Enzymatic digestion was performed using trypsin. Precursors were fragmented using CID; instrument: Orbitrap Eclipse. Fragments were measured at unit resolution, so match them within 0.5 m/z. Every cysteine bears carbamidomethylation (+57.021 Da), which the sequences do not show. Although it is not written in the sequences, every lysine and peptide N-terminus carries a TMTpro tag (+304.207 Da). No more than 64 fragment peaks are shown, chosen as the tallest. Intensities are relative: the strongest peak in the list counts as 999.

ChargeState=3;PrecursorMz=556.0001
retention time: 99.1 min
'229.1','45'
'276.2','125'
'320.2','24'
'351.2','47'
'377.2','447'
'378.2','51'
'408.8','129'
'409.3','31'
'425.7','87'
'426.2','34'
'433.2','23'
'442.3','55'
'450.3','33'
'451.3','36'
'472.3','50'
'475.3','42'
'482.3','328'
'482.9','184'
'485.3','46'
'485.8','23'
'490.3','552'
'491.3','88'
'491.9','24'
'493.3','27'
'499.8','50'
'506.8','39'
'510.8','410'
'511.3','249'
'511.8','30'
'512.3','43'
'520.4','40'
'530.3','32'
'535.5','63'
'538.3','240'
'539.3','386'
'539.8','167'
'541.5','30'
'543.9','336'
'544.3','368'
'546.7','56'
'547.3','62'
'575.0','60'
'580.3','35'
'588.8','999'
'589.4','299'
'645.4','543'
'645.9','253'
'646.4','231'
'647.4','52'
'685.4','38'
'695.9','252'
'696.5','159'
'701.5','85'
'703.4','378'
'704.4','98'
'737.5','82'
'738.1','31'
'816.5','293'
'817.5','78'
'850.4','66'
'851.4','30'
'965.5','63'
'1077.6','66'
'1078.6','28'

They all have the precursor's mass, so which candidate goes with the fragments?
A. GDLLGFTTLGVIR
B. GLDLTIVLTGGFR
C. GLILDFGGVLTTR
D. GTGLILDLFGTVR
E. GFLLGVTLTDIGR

Pick C, GLILDFGGVLTTR. The counts of b and y ions that match are 3 for A, 4 for B, 16 for C, 1 for D and 0 for E.

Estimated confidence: firm, 99%
Fragment assignments: y(2)+ = 276.2, y(3)+ = 377.2, y(3)+ isotope = 378.2, b(5)++ = 408.8, y(8)++ = 425.7, y(4)-H2O+ = 472.3, b(2)+ = 475.3, b(6)++ = 482.3, y(4)+ = 490.3, y(4)+ isotope = 491.3, b(7)++ = 510.8, b(8)++ = 539.3, b(9)++ = 588.8, y(5)+ = 589.4, b(10)++ = 645.4, y(7)-H2O+ = 685.4, b(11)++ = 695.9, b(4)+ = 701.5, y(7)+ = 703.4, y(7)+ isotope = 704.4, b(12)-H2O++ = 737.5, b(5)+ = 816.5, b(5)+ isotope = 817.5, y(8)+ = 850.4, y(8)+ isotope = 851.4, y(9)+ = 965.5, b(8)+ = 1077.6